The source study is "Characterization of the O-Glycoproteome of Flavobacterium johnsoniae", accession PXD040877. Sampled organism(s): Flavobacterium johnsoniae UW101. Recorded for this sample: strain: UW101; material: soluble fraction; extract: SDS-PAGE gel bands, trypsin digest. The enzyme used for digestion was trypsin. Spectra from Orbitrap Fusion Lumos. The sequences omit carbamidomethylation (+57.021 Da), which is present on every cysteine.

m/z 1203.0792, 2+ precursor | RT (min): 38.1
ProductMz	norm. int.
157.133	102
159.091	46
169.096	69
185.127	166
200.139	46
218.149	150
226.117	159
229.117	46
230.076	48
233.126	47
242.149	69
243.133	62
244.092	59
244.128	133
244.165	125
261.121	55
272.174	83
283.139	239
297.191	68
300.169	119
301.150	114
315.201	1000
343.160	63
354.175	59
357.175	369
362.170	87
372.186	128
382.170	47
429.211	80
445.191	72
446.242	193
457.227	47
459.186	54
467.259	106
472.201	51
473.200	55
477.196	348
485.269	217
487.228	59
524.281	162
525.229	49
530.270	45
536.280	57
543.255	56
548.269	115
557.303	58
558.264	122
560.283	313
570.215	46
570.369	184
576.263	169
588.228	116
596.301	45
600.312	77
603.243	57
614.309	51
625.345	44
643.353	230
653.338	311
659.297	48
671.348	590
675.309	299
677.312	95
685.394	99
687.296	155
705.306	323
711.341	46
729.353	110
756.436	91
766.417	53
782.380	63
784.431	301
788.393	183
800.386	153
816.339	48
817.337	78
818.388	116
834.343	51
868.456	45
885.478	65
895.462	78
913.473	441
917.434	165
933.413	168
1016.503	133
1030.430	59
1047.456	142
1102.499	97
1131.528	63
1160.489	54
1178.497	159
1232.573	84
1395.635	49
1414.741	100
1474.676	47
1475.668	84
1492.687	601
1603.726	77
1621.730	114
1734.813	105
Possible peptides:
1) LAGDKWLEPYTDVEIDNMPAK	almost certain, 99%
Mods: none | Formula: C108H165N25O35S | Calculated monoisotopic mass: 2404.1621 Da | Mass error: -7.6 ppm | Protein match: Ferrochelatase (hemH, A5FLE0) | Residues: 253-273 | Species: Flavobacterium johnsoniae | Residues whose order the peaks leave open: L1-A2, A20-K21
Fragment ions: 157.133 is a2 | 159.091 is immonium W | 169.096 is int. PA | 185.127 is b2 | 200.139 is y2-H2O | 218.149 is y2 | 229.117 is int. VE | 230.076 is int. DN | 233.126 is int. PY-CO | 242.149 is b3 | 243.133 is int. LE | 244.092 is int. AGD | 244.128 is int. DK | 261.121 is int. PY | 272.174 is int. WL-CO | 297.191 is y3-H2O | 300.169 is int. WL | 301.150 is int. GDK | 315.201 is y3 | 343.160 is int. IDN | 357.175 is b4 | 362.170 is int. PYT | 372.186 is int. AGDK | 429.211 is y4-NH3 | 445.191 is int. TDVE | 446.242 is y4 | 457.227 is int. DVEI | 467.259 is b5-H2O | 472.201 is int. EIDN | 477.196 is int. PYTD | 485.269 is b5 | 487.228 is int. GDKW | 543.255 is y5-NH3 | 557.303 is int. KWLE | 560.283 is y5 | 576.263 is int. PYTDV | 643.353 is a6 | 653.338 is b6-H2O | 671.348 is b6 | 675.309 is y6 | 705.306 is int. PYTDVE | 756.436 is a7 | 766.417 is b7-H2O | 784.431 is b7 | 788.393 is y7 | 800.386 is b14-H2O²⁺ | 885.478 is a8 | 895.462 is b8-H2O | 913.473 is b8 | 917.434 is y8 | 1016.503 is y9 | 1102.499 is y19-NH3²⁺ | 1131.528 is y10 | 1232.573 is y11 | 1395.635 is y12 | 1474.676 is y13-H2O | 1475.668 is y13-NH3 | 1492.687 is y13 | 1603.726 is y14-H2O | 1621.730 is y14 | 1734.813 is y15